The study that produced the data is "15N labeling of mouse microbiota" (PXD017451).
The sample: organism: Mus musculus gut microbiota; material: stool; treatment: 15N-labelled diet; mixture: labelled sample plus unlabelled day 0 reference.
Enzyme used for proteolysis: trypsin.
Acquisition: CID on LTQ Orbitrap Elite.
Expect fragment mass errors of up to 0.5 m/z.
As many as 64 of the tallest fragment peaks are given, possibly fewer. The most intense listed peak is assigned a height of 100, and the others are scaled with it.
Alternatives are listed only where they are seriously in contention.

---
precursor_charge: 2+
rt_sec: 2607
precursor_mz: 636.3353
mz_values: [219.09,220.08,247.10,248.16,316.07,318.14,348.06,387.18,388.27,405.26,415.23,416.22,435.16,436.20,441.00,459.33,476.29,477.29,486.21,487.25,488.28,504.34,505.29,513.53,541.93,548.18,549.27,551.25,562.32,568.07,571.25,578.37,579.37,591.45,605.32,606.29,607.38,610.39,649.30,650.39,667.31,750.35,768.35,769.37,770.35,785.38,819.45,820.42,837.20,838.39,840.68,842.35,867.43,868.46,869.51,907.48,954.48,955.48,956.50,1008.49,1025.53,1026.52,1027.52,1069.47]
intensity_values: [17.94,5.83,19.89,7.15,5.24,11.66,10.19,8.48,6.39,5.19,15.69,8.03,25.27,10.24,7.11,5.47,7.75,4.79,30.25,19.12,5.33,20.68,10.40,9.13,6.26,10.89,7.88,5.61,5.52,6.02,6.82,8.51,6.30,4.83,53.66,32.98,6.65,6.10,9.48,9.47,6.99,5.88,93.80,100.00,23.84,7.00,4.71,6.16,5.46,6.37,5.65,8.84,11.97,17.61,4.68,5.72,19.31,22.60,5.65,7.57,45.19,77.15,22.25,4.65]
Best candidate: FVASVYGLSGSGK
ID confidence: 0.99
Modified residues: none | Chemical formula: C58H90N14O18 | Precursor mass error: +0.2 ppm | Share of listed intensity explained: 45% | Bonds covered: 8 of 12 | Neutral mass: 1270.656 Da | Order not shown by the fragments: F1-V2, G10-K13
What each peak is:
mz,ion
219.09,a2
247.10,b2
318.14,b3
348.06,y4
387.18,b4-H2O
405.26,b4
435.16,y5
436.20,y5 isotope
476.29,a5
486.21,b5-H2O
504.34,b5
513.53,y11(2+)
548.18,y6
605.32,y7
649.30,b6-H2O
667.31,b6
750.35,y8-H2O
768.35,y8
819.45,b8-H2O
867.43,y9
954.48,y10
1008.49,y11-NH3
1025.53,y11